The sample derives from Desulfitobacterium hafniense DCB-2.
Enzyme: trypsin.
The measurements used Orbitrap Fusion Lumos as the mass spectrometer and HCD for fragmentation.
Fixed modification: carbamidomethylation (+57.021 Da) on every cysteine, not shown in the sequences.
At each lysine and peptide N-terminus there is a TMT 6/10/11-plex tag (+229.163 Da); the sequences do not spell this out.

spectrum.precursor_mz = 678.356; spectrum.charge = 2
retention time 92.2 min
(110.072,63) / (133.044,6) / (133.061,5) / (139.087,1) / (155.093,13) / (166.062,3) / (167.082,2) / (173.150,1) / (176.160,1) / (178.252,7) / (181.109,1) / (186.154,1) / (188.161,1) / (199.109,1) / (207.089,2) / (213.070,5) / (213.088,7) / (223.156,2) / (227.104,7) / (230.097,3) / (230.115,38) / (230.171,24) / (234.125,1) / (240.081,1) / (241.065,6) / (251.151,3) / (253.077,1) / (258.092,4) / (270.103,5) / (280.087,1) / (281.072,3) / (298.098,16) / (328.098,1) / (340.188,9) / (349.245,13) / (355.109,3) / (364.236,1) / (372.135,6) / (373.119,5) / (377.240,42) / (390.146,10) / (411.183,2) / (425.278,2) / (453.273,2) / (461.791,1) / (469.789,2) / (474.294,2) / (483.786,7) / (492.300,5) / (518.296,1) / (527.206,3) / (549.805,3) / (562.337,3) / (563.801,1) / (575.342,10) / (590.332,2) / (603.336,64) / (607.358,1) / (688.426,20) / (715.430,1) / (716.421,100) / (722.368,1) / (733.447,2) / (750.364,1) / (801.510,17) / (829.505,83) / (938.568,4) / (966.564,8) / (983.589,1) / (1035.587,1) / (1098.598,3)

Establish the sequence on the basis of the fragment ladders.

From precursor m/z 678.356 and charge 2+, the neutral mass comes to 1354.697 Da.

y series, C-terminal residue first, counted from water plus a proton (19.018):
y1 133.061: +114.043 = N
y2 230.115: +97.054 = P
y3 390.146: +160.031 = C(+57.02)
y4 527.206: +137.060 = H
Taking the last y ion from MH+ leaves 828.50 = residues not identified by this step

b ions: N-terminus first, starting mass one proton (1.007):
b1 377.240: +376.233 = F with the terminal +229.16
b2 474.294: +97.054 = P
b3 603.336: +129.042 = E
b4 716.421: +113.085 = L/I
b5 829.505: +113.084 = L/I
b6 966.564: +137.059 = H
What is left from the last b ion to MH+ less water: 371.13 = residues not identified by this step

This spectrum was matched to FPELIHCPN, which has a computed mass of 1354.691 Da. Caveat: nothing in these steps tells L from I.

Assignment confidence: 0.99
Assignments: 133.061: y(1), 230.115: y(2), 390.146: y(3), 527.206: y(4), 377.240: b(1), 474.294: b(2), 603.336: b(3), 716.421: b(4), 829.505: b(5), 966.564: b(6), 483.786: b(6)++, 563.801: b(7)++, 213.088: y(2)-NH3, 372.135: y(3)-H2O, 373.119: y(3)-NH3, 349.245: a(1), 575.342: a(3), 688.426: a(4), 801.510: a(5), 938.568: a(6), 199.109: int. PE-CO, 223.156: int. IH-CO, 227.104: int. PE, 230.097: int. CP-CO, 251.151: int. IH, 258.092: int. CP, 270.103: int. HC-CO, 298.098: int. HC, 340.188: int. PEL, 364.236: int. LIH, 411.183: int. IHC, 453.273: int. PELI, 590.332: int. PELIH, 750.364: int. PELIHC, 110.072: imm. H, 133.044: imm. C(cam), 230.171: whole tag